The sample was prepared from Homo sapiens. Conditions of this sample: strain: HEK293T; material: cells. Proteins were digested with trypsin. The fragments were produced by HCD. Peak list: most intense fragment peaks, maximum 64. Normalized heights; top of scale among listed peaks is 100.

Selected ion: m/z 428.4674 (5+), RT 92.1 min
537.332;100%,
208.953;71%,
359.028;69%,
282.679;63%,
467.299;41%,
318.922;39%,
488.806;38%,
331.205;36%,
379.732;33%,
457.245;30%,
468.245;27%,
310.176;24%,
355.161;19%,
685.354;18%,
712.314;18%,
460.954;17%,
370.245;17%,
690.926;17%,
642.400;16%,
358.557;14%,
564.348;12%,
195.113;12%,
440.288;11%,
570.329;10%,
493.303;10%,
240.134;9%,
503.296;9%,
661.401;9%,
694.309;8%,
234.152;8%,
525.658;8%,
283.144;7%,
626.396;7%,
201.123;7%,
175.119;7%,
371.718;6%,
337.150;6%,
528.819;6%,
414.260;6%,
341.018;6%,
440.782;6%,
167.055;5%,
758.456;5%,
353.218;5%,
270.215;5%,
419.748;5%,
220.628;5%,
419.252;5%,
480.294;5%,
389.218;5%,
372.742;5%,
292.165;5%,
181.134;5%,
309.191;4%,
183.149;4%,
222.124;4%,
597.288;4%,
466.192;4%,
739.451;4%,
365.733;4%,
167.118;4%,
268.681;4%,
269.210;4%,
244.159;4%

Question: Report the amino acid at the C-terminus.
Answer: The residue is arginine (R).

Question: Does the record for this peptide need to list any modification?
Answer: No, none to report.

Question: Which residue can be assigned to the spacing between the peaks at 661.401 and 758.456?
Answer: Gap: 97.055 | Match: proline (P) | Residue mass: 97.053

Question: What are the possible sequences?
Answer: KQLPPPPPPIPPPRPLIQR [0.99]

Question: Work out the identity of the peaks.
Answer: y9^2 537.332; b5^2 282.679; b4 467.299; y8^2 488.806; b6^2 331.205; b7^2 379.732; y12^3 460.954; b3 370.245; y12^2 690.926; y11^2 642.400; y9^3 358.557; b5 564.348; int(PP) 195.113; y13^3 493.303; b2-NH3 240.134; b6 661.401; b4^2 234.152; y14^3 525.658; y5 626.396; y1 175.119; y9-NH3^2 528.819; b7 758.456; b3-NH3 353.218; b8-NH3^2 419.748; b8-H2O^2 419.252; y8-NH3^2 480.294; int(PPPP) 389.218; int(PPP) 292.165; y13^2 739.451; int(PP-CO) 167.118

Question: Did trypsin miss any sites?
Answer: n = 1; after K1.

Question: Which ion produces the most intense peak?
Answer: m/z 537.332 corresponds to y9^2, i.e. the last 9 residues (PPPRPLIQR), charge 2+.